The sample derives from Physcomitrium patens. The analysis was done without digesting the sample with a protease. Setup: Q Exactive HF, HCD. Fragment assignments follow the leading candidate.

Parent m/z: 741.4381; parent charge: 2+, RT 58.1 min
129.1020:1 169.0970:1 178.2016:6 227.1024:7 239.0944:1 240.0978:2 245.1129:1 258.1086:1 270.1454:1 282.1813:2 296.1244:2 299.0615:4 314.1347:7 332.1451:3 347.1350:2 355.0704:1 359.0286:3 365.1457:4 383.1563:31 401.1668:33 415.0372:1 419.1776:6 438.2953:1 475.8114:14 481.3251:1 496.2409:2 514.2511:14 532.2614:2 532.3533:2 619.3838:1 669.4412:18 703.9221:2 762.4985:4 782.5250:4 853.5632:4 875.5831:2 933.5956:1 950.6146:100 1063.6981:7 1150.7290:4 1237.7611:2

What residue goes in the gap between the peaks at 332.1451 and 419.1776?
Measured gap 87.0325 versus residue mass 87.0320: a match to serine (S).

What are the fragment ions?
y9 950.6146; b4-H2O 401.1668; y6 669.4412; b5-H2O 514.2511; y9(2+) 475.8114; b3-H2O 314.1347; b2-H2O 227.1024; y10 1063.6981; b4 419.1776; y8 853.5632; y11 1150.7290; y7 782.5250; b3 332.1451; y10(2+) 532.3533; b5 532.2614; b13(2+) 703.9221; y12 1237.7611; internal LPA 282.1813; b2 245.1129; internal PA 169.0970; internal PRVK 481.3251; y9-NH3 933.5956; y12(2+) 619.3838

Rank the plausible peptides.
1. [Acetyl]-TTSSLPAIPRVKLG, very strong

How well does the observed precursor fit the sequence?
m/z (calc) = 741.4379; error = +0.2 ppm.

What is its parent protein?
NADP-dependent oxidoreductase domain-containing protein (LOC112279284, A9TBB5), residues 2 to 15.

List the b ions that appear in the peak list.
b2, b3, b4, b5 and b13.

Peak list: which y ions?
y6, y7, y8, y9, y10, y11 and y12.